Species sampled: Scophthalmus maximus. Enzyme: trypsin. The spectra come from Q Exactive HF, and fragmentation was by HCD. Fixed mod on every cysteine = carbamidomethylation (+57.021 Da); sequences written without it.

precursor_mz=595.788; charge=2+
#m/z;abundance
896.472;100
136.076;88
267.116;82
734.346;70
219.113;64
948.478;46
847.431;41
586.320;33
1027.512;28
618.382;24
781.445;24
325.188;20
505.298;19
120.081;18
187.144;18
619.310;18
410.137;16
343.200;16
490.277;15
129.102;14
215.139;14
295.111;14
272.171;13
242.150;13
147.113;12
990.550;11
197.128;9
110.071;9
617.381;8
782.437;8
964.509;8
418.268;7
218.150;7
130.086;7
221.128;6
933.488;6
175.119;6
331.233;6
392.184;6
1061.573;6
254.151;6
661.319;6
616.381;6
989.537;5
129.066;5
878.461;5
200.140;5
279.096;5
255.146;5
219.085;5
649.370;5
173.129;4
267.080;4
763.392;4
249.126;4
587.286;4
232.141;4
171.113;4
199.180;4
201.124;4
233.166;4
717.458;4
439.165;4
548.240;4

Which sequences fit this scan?
YMDYLSSLAK
Certainty: 0.90
Other contenders: none

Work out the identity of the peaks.
129.102 → y1-H2O
130.086 → y1-NH3
136.076 → immonium Y
147.113 → y1
200.140 → y2-H2O
201.124 → y2-NH3
218.150 → y2
267.116 → a2
279.096 → int. DY
295.111 → b2
331.233 → y3
392.184 → int. DYL
410.137 → b3
418.268 → y4
505.298 → y5
618.382 → y6
781.445 → y7
878.461 → y8-H2O
896.472 → y8
1027.512 → y9

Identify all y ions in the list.
y1, y2, y3, y4, y5, y6, y7, y8 and y9.

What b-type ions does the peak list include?
b2 and b3.